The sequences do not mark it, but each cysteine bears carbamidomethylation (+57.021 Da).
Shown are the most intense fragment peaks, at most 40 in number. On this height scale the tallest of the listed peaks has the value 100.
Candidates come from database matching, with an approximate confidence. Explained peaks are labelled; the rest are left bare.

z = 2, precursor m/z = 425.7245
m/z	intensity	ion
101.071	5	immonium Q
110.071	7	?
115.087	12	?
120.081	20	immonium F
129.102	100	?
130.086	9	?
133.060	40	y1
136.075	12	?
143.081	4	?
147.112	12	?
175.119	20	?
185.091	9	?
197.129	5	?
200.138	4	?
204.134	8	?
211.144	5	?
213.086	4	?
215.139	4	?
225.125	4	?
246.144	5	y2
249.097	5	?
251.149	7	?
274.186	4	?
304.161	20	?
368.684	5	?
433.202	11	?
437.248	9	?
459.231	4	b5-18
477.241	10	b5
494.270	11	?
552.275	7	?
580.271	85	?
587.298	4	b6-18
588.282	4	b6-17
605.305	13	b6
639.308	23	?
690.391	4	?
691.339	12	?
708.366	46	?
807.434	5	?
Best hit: KGGSFQLN
How sure: 60%
Not ruled out: something unlisted - 40%
Observed mass: 849.434 Da

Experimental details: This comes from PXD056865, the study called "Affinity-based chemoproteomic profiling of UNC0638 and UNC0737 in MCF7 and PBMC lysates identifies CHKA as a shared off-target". Biological source: Homo sapiens. Protease for the digest: trypsin. Acquisition instrument: Q Exactive. Processing: isotope clusters collapsed and converted to charge 1; other peaks left as measured.